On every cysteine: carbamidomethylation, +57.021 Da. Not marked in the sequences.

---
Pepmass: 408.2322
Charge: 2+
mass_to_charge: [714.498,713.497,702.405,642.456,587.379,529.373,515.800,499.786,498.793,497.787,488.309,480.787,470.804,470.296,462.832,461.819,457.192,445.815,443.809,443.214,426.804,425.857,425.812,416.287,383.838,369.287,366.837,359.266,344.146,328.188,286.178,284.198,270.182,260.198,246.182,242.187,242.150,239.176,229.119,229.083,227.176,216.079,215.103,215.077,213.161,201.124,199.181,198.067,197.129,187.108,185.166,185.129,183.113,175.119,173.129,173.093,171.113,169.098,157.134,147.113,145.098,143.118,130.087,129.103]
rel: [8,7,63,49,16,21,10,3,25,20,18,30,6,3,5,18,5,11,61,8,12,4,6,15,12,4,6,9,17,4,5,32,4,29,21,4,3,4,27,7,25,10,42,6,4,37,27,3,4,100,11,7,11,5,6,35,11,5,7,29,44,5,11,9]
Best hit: (+42.01)-ADVEVLK
Confidence in the match: secure
Modified residues: acetylation on the N-terminus
Molecular formula: C36H62N8O13
Precursor error: +7.6 ppm
Explained intensity: 19%
Bond coverage: 6 of 6
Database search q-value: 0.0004
Stretches of unproven order: none
Interpreted peaks:
129.103,y1-H2O
130.087,y1-NH3
147.113,y1
229.083,b2
242.187,y2-H2O
260.198,y2
359.266,y3
457.192,b4
470.296,y4-H2O
488.309,y4
587.379,y5
702.405,y6

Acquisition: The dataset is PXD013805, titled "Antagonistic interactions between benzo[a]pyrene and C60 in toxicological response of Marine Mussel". The sample under study is from Mytilus galloprovincialis. Conditions of this sample: material: digestive gland. The protease used was trypsin. Acquisition instrument: LTQ Orbitrap Velos.